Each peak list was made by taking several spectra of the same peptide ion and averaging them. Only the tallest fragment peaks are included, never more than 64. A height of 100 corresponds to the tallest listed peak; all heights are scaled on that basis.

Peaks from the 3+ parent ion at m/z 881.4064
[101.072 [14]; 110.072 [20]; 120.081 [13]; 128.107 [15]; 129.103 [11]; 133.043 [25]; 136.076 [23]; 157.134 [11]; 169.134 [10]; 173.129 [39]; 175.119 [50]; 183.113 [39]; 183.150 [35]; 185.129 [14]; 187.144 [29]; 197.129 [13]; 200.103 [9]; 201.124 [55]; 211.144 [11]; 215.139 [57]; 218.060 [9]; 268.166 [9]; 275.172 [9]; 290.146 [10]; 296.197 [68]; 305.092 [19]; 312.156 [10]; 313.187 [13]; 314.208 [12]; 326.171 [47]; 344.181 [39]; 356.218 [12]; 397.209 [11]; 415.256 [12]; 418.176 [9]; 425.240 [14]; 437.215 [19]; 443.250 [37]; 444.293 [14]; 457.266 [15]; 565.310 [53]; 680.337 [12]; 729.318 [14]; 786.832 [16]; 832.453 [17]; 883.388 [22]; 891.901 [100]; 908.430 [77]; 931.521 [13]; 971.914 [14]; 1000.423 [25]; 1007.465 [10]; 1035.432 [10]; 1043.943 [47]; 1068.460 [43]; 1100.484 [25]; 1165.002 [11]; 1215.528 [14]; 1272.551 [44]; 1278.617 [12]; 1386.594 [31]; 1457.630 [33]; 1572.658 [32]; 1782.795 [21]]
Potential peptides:
1. VTLELSGC[Carbamidomethyl]PIDANGFC[Carbamidomethyl]PMDKFDR: very strong, 99%
Molecular formula: C113H176N30O37S3; Monoisotopic mass: 2641.1975 Da; Bonds covered: 19 of 22; Order not shown by the fragments: V1-T2, P9-I10, P17-M18
Assigned peaks: 120.081: immonium F; 133.043: immonium C(cam); 173.129: a(2); 175.119: y(1); 183.113: b(2)-H2O; 183.150: internal PI-CO; 187.144: internal TL-CO; 197.129: internal TL-H2O; 201.124: b(2); 211.144: internal PI; 215.139: internal TL; 218.060: internal GC[Carbamidomethyl]; 290.146: y(2); 296.197: b(3)-H2O; 305.092: internal SGC[Carbamidomethyl]; 314.208: b(3); 326.171: internal PID; 344.181: internal TLE; 356.218: internal LEL; 397.209: internal PIDA; 415.256: a(4); 418.176: internal LSGC[Carbamidomethyl]; 425.240: b(4)-H2O; 437.215: y(3); 443.250: b(4); 457.266: internal TLEL; 565.310: y(4); 680.337: y(5); 729.318: y(12)++; 786.832: y(13)++; 883.388: y(15)-NH3++; 891.901: y(15)++; 908.430: y(7); 971.914: y(16)++; 1000.423: y(17)++; 1035.432: y(18)-NH3++; 1043.943: y(18)++; 1068.460: y(8); 1100.484: y(19)++; 1165.002: y(20)++; 1215.528: y(9); 1272.551: y(10); 1386.594: y(11); 1457.630: y(12); 1572.658: y(13); 1782.795: y(15)

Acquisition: Sample species: Escherichia coli. The method of fragmentation was HCD.